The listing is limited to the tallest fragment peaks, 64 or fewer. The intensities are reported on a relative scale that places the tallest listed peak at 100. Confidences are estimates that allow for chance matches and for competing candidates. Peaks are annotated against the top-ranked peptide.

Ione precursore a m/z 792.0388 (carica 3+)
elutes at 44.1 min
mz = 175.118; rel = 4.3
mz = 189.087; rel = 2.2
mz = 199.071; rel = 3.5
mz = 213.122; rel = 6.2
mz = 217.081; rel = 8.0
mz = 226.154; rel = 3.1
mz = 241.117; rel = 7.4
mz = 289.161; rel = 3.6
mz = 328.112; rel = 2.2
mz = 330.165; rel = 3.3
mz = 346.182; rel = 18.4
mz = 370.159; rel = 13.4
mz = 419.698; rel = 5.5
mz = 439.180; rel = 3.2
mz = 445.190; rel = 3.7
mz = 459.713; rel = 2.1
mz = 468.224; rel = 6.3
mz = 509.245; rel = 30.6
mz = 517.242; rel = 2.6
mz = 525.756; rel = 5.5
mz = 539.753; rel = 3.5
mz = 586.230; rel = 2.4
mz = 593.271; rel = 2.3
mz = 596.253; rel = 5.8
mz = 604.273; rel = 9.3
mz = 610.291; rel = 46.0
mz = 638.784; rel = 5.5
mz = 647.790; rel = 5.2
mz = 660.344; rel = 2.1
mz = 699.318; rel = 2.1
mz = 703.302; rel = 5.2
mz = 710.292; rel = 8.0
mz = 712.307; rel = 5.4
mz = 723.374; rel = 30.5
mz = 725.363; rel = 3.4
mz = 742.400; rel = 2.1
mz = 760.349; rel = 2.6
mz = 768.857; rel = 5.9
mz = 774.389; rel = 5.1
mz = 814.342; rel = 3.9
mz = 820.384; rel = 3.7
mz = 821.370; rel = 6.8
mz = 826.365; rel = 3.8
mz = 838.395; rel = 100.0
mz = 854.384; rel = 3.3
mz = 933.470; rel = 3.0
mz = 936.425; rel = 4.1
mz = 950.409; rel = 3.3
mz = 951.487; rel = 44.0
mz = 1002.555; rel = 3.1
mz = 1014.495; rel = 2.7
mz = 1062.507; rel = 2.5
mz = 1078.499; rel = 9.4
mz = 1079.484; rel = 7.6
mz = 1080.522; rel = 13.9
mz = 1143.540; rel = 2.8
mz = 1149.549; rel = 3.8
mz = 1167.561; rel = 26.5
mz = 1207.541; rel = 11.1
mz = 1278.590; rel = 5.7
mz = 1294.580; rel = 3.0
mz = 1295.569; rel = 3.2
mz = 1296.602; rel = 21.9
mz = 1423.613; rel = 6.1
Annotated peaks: y1 175.118 | y2 289.161 | y3 346.182 | y4 509.245 | y5 610.291 | y6 723.374 | y8 951.487 | y9 1080.522 | y10 1167.561 | y11 1296.602 | b2 226.154 | b7 838.395 | b7^2+ 419.698 | b8^2+ 468.224 | b9 1078.499 | b9^2+ 539.753 | b10 1207.541 | b10^2+ 604.273 | b11 1294.580 | b11^2+ 647.790 | b12 1423.613 | b12^2+ 712.307 | b13^2+ 768.857 | b14^2+ 826.365 | y5-NH3 593.271 | y8-H2O 933.470 | y9-H2O 1062.507 | y10-H2O 1149.549 | y11-H2O 1278.590 | b6-CH4SO 660.344 | b7-CH4SO 774.389 | b7-H2O 820.384 | b7-NH3 821.370 | b8-NH3^2+ 459.713 | b9-CH4SO 1014.495 | b10-CH4SO 1143.540 | b11-H2O^2+ 638.784 | b12-H2O^2+ 703.302 | ES-CO internal 189.087 | ES-H2O internal 199.071 | PE(me)-CO internal 213.122 | ES internal 217.081 | PE(me) internal 241.117 | SEL internal 330.165 | PE(me)E internal 370.159 | SELD internal 445.190 | PE(me)ESE internal 586.230 | PGM(ox)FF internal 596.253 | PE(me)ESEL internal 699.318 | PGM(ox)FFN internal 710.292
Ranking: {"KPGM(ox)FFNPE(me)ESELDLTYGNR": 0.60, "KP(ox)GMFFNPE(me)ESELDLTYGNR": 0.30}
Positional isomers that this scan does not fully resolve.
Protein: Glucose-6-phosphate 1-dehydrogenase (G6PD, P11413)

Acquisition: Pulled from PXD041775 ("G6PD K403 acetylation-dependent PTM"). Sample species: Homo sapiens. Sample details: strain: HEK293T; material: immunoprecipitated Flag-tagged G6PD (gel band); extract: anti-Flag immunoprecipitation, in-gel tryptic digest. The peptides come from proteins digested with trypsin. Mass spectrometer Q Exactive, fragmentation HCD.